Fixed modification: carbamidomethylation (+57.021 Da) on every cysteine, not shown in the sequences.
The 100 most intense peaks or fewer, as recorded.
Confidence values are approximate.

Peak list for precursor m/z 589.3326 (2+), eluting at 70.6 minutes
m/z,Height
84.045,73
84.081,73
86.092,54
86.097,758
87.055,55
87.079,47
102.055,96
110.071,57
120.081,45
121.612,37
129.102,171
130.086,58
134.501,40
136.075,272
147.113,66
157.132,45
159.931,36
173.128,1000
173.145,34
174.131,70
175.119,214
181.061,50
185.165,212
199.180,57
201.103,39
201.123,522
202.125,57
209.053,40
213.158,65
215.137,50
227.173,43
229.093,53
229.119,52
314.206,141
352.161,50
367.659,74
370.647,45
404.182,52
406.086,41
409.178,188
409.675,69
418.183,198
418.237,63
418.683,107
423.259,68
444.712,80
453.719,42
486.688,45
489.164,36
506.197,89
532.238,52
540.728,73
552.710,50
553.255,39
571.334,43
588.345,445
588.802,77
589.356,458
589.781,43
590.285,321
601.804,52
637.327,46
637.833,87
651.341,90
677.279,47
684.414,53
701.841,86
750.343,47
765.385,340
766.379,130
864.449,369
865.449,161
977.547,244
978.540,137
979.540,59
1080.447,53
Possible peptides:
- SIIVNNNYLK, probability 99%
Chemical formula: C53H88N14O16
Calculated monoisotopic mass: 1176.6503 Da
Precursor mass error: +0.3 ppm
Intensity explained: 53%
Bonds covered: 6 of 9
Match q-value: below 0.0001
Protein match: Bacteriocin-associated integral membrane protein (BATR1942_20270, A0ABM5M486)
Taxon: Bacillus atrophaeus
Order taken from the database: S1-I2, Y8-L9
Fragment annotation: 84.081: Imm-K-17, 86.097: Imm-L/I, 87.055: Imm-N, 129.102: y1-18, 130.086: y1-17, 136.075: Imm-Y, 147.113: y1, 173.128: a2, 174.131: a2 M+1, 185.165: int IV-28, 199.180: int II-28, 201.123: b2, 202.125: b2 M+1, 213.158: int IV, 227.173: int II, 229.093: int NN, 314.206: b3, 423.259: y3, 506.197: int NNNY, 651.341: y5, 765.385: y6, 864.449: y7, 865.449: y7 M+1, 977.547: y8

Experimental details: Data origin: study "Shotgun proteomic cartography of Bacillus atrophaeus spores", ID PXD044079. The sample under study is from Bacillus atrophaeus ATCC 9372. Experimental condition: strain: ATCC 9372; material: spores; extract: SDS-PAGE single band, trypsin digest. Digestion of the proteins employed trypsin. MS used: Q Exactive HF.